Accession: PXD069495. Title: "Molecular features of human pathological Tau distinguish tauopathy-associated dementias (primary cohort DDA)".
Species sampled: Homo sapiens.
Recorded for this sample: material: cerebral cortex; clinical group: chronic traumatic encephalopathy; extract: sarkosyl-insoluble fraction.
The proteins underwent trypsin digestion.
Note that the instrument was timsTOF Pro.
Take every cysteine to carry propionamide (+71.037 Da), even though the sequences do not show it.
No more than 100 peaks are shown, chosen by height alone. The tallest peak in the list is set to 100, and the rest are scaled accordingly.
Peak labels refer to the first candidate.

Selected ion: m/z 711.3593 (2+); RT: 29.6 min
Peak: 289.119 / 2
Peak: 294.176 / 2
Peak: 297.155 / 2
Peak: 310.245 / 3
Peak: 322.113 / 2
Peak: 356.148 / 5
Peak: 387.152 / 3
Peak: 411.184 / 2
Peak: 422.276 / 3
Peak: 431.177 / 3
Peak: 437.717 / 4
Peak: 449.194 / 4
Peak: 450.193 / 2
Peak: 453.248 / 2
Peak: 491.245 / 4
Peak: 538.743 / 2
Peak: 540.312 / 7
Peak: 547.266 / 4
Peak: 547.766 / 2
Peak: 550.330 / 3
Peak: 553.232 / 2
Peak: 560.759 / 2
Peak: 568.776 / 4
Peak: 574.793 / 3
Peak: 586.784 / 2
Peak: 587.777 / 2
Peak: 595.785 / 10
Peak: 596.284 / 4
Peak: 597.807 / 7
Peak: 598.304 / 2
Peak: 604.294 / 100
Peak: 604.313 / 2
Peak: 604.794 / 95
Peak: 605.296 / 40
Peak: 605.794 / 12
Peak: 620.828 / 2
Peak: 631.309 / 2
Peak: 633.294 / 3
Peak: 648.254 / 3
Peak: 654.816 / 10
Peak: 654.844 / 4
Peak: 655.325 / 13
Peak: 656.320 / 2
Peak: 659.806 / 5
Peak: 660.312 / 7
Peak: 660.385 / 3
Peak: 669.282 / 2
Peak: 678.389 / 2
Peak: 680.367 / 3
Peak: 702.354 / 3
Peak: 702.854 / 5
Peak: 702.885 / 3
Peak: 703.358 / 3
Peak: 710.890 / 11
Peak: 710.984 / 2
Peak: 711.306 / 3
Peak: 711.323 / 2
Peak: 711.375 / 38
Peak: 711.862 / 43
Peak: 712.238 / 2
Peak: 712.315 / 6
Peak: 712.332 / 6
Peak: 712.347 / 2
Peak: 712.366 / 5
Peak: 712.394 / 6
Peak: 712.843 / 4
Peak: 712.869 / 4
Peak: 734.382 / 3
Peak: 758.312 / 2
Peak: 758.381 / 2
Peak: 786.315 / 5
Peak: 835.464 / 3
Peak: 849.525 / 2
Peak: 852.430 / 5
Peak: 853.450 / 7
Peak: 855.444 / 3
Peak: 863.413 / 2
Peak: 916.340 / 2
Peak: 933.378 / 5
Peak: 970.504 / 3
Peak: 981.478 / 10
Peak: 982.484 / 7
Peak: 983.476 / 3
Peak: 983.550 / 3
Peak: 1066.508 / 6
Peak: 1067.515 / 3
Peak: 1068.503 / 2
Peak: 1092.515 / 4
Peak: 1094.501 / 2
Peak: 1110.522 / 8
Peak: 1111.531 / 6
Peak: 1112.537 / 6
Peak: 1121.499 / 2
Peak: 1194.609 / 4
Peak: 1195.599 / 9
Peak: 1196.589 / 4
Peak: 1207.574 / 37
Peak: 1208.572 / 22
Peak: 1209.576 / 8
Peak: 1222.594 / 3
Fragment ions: 422.276 [y3], 550.330 [y4], 678.389 [y5], 852.430 [y6], 981.478 [y7], 491.245 [y7^2], 1110.522 [y8], 1207.574 [y9], 604.294 [y9^2], 654.816 [y10^2], 1092.515 [y8-18], 595.785 [y9-17^2], 294.176 [b3-18], 702.354 [p-18^2], 702.854 [p-17^2], 596.284 [y9-17^2 isotope], 604.794 [y9^2 isotope], 605.296 [y9^2 2nd isotope], 605.794 [y9^2 3rd isotope], 703.358 [p-17^2 isotope], 982.484 [y7 isotope], 1111.531 [y8 isotope], 1112.537 [y8 2nd isotope], 1208.572 [y9 isotope], 1209.576 [y9 2nd isotope]
Leading candidate: LTPEECQQFKK
Certainty: high
Modifications: only the fixed ones
Elemental formula: C62H100N16O20S
Monoisotopic mass: 1420.7021 Da
Mass error: +1.4 ppm
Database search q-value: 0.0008
Species: Homo sapiens
Observed mass: 1420.704 Da
Peptide ends: one end was not made by the enzyme